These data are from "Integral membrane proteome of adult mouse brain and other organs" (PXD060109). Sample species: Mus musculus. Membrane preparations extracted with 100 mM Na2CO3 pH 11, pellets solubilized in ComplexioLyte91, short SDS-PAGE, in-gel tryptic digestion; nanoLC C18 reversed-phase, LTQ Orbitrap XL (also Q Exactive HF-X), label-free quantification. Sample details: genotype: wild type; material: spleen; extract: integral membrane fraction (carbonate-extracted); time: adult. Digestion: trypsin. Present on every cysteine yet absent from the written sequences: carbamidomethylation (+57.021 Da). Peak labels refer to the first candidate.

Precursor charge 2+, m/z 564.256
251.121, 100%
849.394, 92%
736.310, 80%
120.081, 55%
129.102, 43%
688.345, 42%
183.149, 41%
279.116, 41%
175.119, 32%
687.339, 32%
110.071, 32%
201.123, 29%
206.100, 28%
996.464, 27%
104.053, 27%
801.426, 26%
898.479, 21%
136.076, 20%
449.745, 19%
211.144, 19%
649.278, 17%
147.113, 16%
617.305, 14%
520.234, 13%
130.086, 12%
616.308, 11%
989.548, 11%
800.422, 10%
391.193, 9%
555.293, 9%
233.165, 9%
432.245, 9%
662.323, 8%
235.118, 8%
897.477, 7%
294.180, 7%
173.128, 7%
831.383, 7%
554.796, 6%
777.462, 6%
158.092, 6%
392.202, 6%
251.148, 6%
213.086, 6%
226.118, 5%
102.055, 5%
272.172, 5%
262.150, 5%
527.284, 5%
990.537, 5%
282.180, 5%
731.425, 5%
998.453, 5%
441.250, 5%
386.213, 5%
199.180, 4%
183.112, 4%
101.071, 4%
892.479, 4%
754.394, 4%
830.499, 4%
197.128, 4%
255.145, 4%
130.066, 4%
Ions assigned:
* 175.12 = y1
* 391.19 = y3
* 520.23 = y4
* 649.28 = y5
* 736.31 = y6
* 849.39 = y7
* 996.46 = y8
* 279.12 = b2
* 392.20 = b3
* 158.09 = y1-NH3
* 831.38 = y7-H2O
* 251.12 = a2
* 173.13 = int LS-CO
* 183.11 = int LS-H2O
* 201.12 = int LS
* 102.06 = imm(E)
* 104.05 = imm(M)
* 120.08 = imm(F)
Candidate: MFLSEESER
Chance of being right: 99%
Competing matches: none
Theoretical neutral mass: 1126.4965 Da
Explained intensity: 50%
Cleavages seen: 7 of 8
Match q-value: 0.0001
From protein: C-type lectin domain family 12 member A (Clec12a, Q504P2)
Protein's organism: Mus musculus
Neutral mass: 1126.497 Da